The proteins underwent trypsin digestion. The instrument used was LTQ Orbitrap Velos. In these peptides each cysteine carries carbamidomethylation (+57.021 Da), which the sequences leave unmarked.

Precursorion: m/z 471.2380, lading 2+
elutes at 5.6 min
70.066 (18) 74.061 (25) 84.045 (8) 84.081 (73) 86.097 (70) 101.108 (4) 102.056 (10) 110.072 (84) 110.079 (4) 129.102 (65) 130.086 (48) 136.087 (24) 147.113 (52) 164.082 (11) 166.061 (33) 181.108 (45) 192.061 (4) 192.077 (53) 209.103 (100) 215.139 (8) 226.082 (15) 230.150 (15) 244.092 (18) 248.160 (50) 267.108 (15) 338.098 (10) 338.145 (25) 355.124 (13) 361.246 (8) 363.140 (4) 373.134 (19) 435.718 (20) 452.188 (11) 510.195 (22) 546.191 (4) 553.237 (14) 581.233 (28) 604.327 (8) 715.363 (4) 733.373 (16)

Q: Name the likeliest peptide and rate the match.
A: AHENEITK
Reliability: 99%

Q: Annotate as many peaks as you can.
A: {"209.10": "b2", "110.07": "imm. H", "84.08": "imm. K-NH3", "86.10": "imm. L/I", "129.10": "y1-H2O", "147.11": "y1", "248.16": "y2", "130.09": "y1-NH3", "181.11": "a2", "581.23": "b5", "74.06": "imm. T", "338.15": "b3", "510.20": "internal HENE", "435.72": "y7^2", "373.13": "internal ENE", "244.09": "internal EN", "733.37": "y6", "230.15": "y2-H2O", "226.08": "internal EN-H2O", "267.11": "internal HE", "553.24": "a5", "355.12": "internal ENE-H2O", "452.19": "b4", "102.06": "imm. E", "604.33": "y5", "215.14": "internal IT", "84.05": "imm. E-H2O", "361.25": "y3", "101.11": "imm. K", "715.36": "y6-H2O"}

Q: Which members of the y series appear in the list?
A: y1, y2, y3, y5, y6 and y7.